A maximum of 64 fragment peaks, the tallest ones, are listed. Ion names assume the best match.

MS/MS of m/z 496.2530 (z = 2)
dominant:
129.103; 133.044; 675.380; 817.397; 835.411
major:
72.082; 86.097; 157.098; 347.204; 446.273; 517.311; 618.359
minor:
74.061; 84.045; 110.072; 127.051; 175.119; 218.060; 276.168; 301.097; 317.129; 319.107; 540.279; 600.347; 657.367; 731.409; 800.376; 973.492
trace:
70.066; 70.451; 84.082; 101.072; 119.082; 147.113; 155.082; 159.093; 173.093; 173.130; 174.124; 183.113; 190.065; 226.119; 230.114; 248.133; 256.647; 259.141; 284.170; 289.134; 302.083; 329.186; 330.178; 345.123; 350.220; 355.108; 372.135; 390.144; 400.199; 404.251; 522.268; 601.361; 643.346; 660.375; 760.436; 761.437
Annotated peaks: 175.119 [y1 +R], 276.168 [y2 +T], 347.204 [y3 +A], 446.273 [y4 +V], 517.311 [y5 +A], 618.359 [y6 +T], 675.380 [y7 +G], 835.411 [y8 +C[+57.0215]], 157.098 [b2 +GV], 317.129 [b3 +C[+57.0215]], 817.397 [b9], 259.141 [y2-NH3], 330.178 [y3-NH3], 600.347 [y6-H2O], 657.367 [y7-H2O], 329.186 [y7-H2O++], 129.103 [a2], 289.134 [a3], 155.082 [TA-H2O internal], 173.093 [TA internal], 190.065 [C[+57.0215]G-CO internal], 218.060 [C[+57.0215]G internal], 230.114 [GTA internal], 301.097 [C[+57.0215]GT-H2O internal], 319.107 [C[+57.0215]GT internal], 390.144 [C[+57.0215]GTA internal], 72.082 [Imm-V], 74.061 [Imm-T], 133.044 [Imm-C(cam)]
Call: GVC[+57.0215]GTAVATR
Probability: 0.99
Alternative assignments: -
Formula: C39H70N14O14S; Calculated mass: 990.4917 Da; Share of listed intensity explained: 86%; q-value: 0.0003; Measured neutral mass: 990.491 Da; Order not shown by the fragments: G1-V2

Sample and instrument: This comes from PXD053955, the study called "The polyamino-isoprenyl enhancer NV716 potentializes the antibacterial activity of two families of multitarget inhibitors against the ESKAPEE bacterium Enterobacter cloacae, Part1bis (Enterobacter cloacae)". Organism: Enterobacter cloacae. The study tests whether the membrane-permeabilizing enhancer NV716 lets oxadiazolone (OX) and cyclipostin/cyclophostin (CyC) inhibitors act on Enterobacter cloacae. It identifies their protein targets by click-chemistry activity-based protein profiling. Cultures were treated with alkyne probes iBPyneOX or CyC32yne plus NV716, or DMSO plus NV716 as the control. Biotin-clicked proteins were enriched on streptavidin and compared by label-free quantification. The peptides come from proteins digested with trypsin. Measured on Q Exactive Plus. Fragment peaks have been charge-reduced to 1+ wherever their charge could be determined.